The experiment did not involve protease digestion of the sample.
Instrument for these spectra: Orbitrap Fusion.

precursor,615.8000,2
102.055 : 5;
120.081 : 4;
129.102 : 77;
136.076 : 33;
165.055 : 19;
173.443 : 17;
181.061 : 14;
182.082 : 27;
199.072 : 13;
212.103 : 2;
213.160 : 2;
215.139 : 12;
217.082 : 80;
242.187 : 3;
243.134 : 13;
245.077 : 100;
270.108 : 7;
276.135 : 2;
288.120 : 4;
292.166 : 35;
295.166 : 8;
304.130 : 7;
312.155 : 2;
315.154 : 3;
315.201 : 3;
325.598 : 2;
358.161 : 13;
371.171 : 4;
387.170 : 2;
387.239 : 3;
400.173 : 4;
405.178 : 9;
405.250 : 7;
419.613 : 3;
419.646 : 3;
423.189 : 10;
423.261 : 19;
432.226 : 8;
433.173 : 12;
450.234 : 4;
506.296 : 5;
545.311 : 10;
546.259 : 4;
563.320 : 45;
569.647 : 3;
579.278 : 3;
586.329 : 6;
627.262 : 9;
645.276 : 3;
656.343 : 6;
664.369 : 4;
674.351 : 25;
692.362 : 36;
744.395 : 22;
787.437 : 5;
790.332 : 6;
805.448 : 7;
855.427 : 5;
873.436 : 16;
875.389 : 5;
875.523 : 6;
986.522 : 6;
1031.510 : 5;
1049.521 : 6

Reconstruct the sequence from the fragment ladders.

The neutral mass is 1229.585 Da for the 2+ precursor at m/z 615.8000.

From a start of water plus a proton (19.018), the y ions read from the C-terminal end:
y1 182.082: +163.064 = Y
y2 295.166: +113.084 = L/I
y3 423.261: +128.095 = K
y4 586.329: +163.068 = Y
y6 744.395: +158.066 = a gap (could be A + S, or G + T, in either order)
y7 873.436: +129.041 = E
y8 986.522: +113.086 = L/I
How far from the last y ion to MH+? 244.07 = a gap (could be D + E, or M(+15.99) + P, in either order)

b series, N-terminal end first, starting from the mass of a proton (1.007):
b2 245.077: +244.070 = a gap (could be D + E, or M(+15.99) + P, in either order)
b3 358.161: +113.084 = L/I
b(n) 645.276: +287.115 = a gap (could be T + W, in either order)
b(n) 1049.521: +404.245 = a gap that this step does not resolve
The whole peptide (MH+ - H2O) lies 163.06 above the last b ion, matching Y

So far the sequence reads <244.070>LE<158.066>YKLY, with masses in place of the unread parts. Each L may be isoleucine.

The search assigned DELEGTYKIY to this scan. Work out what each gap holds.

244.070 Da is DE, whose residues add up to 244.070.
158.066 Da is GT, whose residues add up to 158.069.
Whole peptide: calculated 1229.582 Da, measured 1229.585.

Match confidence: firm, 99%
Fragment ions:
* 182.082 = y1
* 295.166 = y2
* 423.261 = y3
* 586.329 = y4
* 744.395 = y6
* 873.436 = y7
* 986.522 = y8
* 245.077 = b2
* 358.161 = b3
* 645.276 = b6
* 1049.521 = b9
* 405.250 = y3-H2O
* 855.427 = y7-H2O
* 627.262 = b6-H2O
* 790.332 = b7-H2O
* 1031.510 = b9-H2O
* 217.082 = a2
* 215.139 = EL-CO internal
* 242.187 = KI internal
* 243.134 = EL internal
* 270.108 = EGT-H2O internal
* 288.120 = EGT internal
* 292.166 = YK internal
* 450.234 = GTYK internal
* 506.296 = TYKI internal
* 102.055 = imm E
* 136.076 = imm Y